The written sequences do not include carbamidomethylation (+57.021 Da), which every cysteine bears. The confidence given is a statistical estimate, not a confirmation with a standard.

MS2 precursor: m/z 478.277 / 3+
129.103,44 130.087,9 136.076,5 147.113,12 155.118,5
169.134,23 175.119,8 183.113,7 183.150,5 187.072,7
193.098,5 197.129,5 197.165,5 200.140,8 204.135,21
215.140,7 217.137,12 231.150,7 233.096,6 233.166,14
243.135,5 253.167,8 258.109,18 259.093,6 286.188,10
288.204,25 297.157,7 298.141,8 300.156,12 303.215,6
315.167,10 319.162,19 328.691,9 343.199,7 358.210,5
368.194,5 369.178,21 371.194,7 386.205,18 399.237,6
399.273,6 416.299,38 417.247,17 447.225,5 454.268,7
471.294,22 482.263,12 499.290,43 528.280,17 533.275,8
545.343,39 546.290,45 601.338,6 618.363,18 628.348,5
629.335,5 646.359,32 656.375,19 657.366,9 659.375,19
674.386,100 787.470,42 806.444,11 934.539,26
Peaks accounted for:
147.113 y1 +K
303.215 y2 +R
416.299 y3 +L
545.343 y4 +E
674.386 y5 +E
787.470 y6 +I
934.539 y7 +F
200.140 b2 +KA
315.167 b3 +D
386.205 b4 +A
499.290 b5 +I
646.359 b6 +F
129.103 y1-H2O
130.087 y1-NH3
286.188 y2-NH3
399.273 y3-NH3
656.375 y5-H2O
657.366 y5-NH3
328.691 y5-H2O++
183.113 b2-NH3
297.157 b3-H2O
298.141 b3-NH3
368.194 b4-H2O
369.178 b4-NH3
482.263 b5-NH3
628.348 b6-H2O
629.335 b6-NH3
358.210 a4
471.294 a5
618.363 a6
187.072 internal AD
215.140 internal IE-CO
243.135 internal IE
258.109 internal ADA
259.093 internal EE
300.156 internal DAI
371.194 internal ADAI
399.237 internal ELR
447.225 internal DAIF
528.280 internal EELR
Sequence: KADAIFIEELRK
Confidence in the match: high
Alternatives: nothing close
Source protein: GMP synthase [glutamine-hydrolyzing] (guaA, D5RB99); Residues: 413-424; Order taken from the database: K1-A2

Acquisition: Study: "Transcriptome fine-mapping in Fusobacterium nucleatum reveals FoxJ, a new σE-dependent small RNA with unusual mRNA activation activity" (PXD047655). This sample is of Fusobacterium nucleatum subsp. nucleatum ATCC 23726 origin. The sample: strain: ATCC 23726; material: cells; genome: NZ_CP028109.1. Proteins were subjected to digestion with trypsin. Note that the data were acquired on Orbitrap Fusion with HCD fragmentation.